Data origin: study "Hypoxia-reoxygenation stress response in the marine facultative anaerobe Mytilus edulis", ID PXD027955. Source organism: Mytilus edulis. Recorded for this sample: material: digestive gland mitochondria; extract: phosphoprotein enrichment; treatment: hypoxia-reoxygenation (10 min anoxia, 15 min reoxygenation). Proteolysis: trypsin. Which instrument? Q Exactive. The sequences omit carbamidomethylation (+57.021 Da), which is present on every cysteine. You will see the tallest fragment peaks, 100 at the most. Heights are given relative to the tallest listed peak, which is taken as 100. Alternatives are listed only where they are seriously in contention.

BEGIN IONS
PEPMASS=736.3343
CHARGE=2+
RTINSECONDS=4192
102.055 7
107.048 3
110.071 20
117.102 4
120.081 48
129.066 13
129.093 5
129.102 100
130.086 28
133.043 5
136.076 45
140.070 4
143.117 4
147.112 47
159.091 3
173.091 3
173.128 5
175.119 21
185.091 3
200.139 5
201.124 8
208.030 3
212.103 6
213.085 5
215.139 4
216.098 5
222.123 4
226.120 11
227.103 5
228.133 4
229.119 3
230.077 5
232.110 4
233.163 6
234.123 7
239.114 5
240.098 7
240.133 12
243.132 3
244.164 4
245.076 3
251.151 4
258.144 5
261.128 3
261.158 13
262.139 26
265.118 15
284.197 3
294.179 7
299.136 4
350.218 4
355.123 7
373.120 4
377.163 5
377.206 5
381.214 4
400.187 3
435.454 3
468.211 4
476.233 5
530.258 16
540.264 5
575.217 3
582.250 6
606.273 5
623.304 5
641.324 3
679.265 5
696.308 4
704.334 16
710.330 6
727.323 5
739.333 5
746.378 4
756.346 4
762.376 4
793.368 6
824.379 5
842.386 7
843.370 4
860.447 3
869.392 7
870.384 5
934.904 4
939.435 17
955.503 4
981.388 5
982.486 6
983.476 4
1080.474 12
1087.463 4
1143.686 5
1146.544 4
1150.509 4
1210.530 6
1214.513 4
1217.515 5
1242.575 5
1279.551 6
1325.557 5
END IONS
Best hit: KEDELM[Oxidation]SFVDDK, 99%
PTMs: oxidation on M6 | Calculated monoisotopic mass: 1470.6548 Da | Mass error: -0.5 ppm | Taxon: Mytilus edulis | Order not fixed by the main ion series: K1-E2, D3-M6
Marked peaks: 102.06 -> immonium E; 120.08 -> immonium F; 129.10 -> y1-H2O+; 130.09 -> y1-NH3+; 147.11 -> y1+; 240.13 -> b2-H2O+; 258.14 -> b2+; 262.14 -> y2+; 377.16 -> y3+; 476.23 -> y4+; 606.27 -> y5-NH3+; 623.30 -> y5+; 704.33 -> parent-CH4SO++; 710.33 -> y6+; 727.32 -> parent-H2O++; 793.37 -> y7-CH4SO+; 1210.53 -> b10+; 1214.51 -> y10+; 1325.56 -> b11+